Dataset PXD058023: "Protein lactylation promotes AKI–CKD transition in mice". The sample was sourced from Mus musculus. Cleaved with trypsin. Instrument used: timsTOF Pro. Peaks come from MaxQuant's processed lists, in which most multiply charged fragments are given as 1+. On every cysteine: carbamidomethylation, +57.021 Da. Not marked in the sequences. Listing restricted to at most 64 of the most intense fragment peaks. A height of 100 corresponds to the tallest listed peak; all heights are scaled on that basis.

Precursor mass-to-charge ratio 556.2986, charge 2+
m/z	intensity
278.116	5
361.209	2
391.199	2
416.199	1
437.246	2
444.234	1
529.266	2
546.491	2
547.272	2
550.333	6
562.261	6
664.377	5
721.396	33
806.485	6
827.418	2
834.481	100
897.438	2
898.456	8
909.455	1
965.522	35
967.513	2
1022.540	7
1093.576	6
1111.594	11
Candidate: HVTVIGGGLMGA
Assignment confidence: firm, 99%
Calculated monoisotopic mass: 1110.5856 Da; Error: -2.6 ppm; Bonds covered: 7 of 11; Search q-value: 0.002; Protein: Hydroxyacyl-coenzyme A dehydrogenase, mitochondrial (Hadh, Q61425); Protein positions: 29-40; Species: Mus musculus
Identified fragments:
  834.481 b9+
  965.522 b10+
  721.396 b8+
  1111.594 prec+
  1022.540 b11+
  562.261 y7+
  806.485 a9+
  550.333 b5+
  664.377 b7+
  278.116 y3+
  437.246 b4+
  391.199 y4+